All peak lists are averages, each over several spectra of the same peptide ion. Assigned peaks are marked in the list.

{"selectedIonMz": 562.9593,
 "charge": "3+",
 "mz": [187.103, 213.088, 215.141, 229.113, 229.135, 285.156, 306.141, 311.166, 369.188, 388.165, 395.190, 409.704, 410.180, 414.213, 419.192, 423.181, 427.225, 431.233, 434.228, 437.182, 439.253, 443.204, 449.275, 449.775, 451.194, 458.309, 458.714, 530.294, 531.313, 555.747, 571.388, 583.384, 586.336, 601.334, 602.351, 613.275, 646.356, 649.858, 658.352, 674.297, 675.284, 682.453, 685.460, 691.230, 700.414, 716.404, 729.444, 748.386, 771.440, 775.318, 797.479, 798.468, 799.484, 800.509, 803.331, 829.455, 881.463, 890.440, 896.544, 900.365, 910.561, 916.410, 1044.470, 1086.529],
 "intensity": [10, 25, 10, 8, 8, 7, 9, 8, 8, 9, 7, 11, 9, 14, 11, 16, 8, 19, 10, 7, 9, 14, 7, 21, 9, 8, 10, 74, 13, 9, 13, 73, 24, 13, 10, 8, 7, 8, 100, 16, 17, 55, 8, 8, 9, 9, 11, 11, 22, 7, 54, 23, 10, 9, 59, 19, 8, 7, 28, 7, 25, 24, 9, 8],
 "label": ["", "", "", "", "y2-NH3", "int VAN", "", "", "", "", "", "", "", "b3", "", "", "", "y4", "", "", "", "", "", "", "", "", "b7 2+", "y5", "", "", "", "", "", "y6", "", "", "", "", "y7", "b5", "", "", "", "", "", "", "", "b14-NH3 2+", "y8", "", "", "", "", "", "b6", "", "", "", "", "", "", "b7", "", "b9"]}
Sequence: YIHMEELLGAVANAR (prob. 99%)
Molecular formula: C74H119N21O22S; Intensity explained: 35%; Bonds covered: 8 of 14; Order taken from the database: Y1-H3, M4-E5, A12-R15

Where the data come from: Material from Zea mays was analysed. Which fragmentation method? CID.